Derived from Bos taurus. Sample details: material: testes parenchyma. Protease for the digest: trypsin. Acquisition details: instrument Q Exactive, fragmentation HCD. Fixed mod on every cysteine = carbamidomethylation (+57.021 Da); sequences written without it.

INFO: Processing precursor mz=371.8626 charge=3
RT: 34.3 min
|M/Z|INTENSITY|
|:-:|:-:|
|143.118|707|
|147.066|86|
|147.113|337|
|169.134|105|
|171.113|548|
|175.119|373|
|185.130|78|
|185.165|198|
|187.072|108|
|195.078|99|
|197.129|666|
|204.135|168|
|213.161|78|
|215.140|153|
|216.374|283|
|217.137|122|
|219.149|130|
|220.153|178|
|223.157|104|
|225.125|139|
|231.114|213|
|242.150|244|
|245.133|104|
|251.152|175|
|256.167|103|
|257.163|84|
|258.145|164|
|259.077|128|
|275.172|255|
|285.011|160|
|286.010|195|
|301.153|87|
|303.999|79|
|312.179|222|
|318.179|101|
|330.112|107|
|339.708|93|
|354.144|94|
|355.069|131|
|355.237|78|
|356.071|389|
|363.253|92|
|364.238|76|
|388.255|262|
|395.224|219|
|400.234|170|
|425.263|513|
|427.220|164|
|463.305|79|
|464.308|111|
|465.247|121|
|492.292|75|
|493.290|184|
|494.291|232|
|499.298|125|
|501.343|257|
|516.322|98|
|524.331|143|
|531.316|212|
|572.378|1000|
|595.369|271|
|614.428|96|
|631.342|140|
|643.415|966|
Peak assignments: 175.119 [y1]; 215.140 [a2]; 225.125 [b2-H2O]; 312.179 [y2]; 425.263 [y3]; 427.220 [y7-H2O++]; 524.331 [y4]; 595.369 [y5]
Putative peptide: ELEM[Oxidation]AVLHR
Match probability: 90%
Modifications: oxidation on M4 | Share of listed intensity explained: 15% | Cleavages seen: 5 of 8 | Protein's organism: Bos taurus | Measured neutral mass: 1112.566 Da | Order not shown by the fragments: E1-M4
Probable second peptide in the scan: VAALLQK, 2+, precursor 371.74. Ions: 147.113 [y1]; 171.113 [b2]; 242.150 [b3]; 275.172 [y2]; 355.237 [b4]; 388.255 [y3]; 501.343 [y4]; 572.378 [y5]; 643.415 [y6]